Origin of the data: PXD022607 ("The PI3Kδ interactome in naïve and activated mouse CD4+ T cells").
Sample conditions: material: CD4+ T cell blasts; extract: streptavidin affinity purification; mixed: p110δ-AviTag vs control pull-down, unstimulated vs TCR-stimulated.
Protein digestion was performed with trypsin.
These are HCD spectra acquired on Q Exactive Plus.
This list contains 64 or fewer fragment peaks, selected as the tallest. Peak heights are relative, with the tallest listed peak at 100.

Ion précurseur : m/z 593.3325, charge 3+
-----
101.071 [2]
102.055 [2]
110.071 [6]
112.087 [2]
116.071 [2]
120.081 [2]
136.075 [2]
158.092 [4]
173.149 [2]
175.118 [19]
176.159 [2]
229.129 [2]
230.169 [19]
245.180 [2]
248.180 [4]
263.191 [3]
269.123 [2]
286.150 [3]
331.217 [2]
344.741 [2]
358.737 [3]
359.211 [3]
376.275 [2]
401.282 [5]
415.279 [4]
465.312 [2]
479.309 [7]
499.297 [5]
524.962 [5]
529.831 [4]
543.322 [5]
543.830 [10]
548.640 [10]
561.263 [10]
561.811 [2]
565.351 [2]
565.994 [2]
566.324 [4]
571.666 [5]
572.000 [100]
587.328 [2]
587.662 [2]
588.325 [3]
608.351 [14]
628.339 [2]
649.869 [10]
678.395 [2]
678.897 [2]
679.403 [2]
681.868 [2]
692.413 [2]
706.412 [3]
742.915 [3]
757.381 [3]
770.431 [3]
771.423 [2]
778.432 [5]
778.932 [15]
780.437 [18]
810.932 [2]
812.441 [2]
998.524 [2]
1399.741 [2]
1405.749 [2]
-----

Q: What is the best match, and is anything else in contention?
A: [TMT6plex]-EK[TMT6plex]LQEEM[Oxidation]LQR
Certainty: very high, 99%
Competing matches: nothing close

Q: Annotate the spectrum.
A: Imm-Q 101.07, Imm-E 102.06, Imm-R-NH3 112.09, y1-NH3 158.09, y1 175.12, cleaved tag 230.17, y2-NH3 286.15, a1 331.22, b2^2+ 358.74, b1 359.21, b3^2+ 415.28, b4^2+ 479.31, y4-CH4SO 499.30, b5^2+ 543.83, prec-CH4SO^3+ 572.00, prec-H2O^3+ 587.33, prec-NH3^3+ 587.66, b6^2+ 608.35, y5-CH4SO 628.34, b7^2+ 681.87, y6-CH4SO 757.38, y8-CH4SO 998.52